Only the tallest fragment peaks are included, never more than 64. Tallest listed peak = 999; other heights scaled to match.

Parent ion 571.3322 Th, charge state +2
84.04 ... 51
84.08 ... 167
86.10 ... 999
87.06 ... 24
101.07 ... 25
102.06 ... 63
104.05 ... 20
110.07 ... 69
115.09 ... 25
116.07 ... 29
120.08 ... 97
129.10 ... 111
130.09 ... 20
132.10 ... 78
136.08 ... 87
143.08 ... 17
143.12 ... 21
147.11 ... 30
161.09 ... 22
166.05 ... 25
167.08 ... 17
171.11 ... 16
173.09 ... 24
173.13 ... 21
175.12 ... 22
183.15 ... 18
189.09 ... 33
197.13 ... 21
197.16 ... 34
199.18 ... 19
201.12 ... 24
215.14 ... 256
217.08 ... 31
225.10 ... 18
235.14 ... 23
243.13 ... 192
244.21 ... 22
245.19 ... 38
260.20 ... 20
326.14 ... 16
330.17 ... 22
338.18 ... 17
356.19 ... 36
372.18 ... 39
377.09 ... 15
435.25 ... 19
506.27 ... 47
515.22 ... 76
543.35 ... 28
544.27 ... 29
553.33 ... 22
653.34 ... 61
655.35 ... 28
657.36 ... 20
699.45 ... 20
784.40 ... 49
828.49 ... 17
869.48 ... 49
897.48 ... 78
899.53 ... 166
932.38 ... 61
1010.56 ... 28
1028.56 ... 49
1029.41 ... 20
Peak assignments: y1 132.10 | y2 245.19 | y6 699.45 | y7 828.49 | y8 899.53 | y9 1028.56 | b2 243.13 | b7 784.40 | b8 897.48 | b9 1010.56 | y9-NH3++ 506.27 | a2 215.14 | a8 869.48 | Imm-E-H2O 84.04 | Imm-L/I 86.10 | Imm-N 87.06 | Imm-E 102.06
Candidates:
- IEAENRALIL (near certain)
PTMs: none; Formula: C50H88N14O16; Backbone bonds with an ion: 7 of 9; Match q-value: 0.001; Protein match: Plectin (PLEC, Q15149); Organism: Homo sapiens; Neutral mass: 1140.650 Da; Order not shown by the fragments: N5-A7

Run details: The sample comes from Homo sapiens. Recorded for this sample: material: kidney tumour tissue; clinical group: renal cell carcinoma; extract: HLA class I immunopeptides (W6/32 immunoprecipitation); fraction: 4. Take into account that no protease digestion was applied to these peptides. Measured on Q Exactive HF.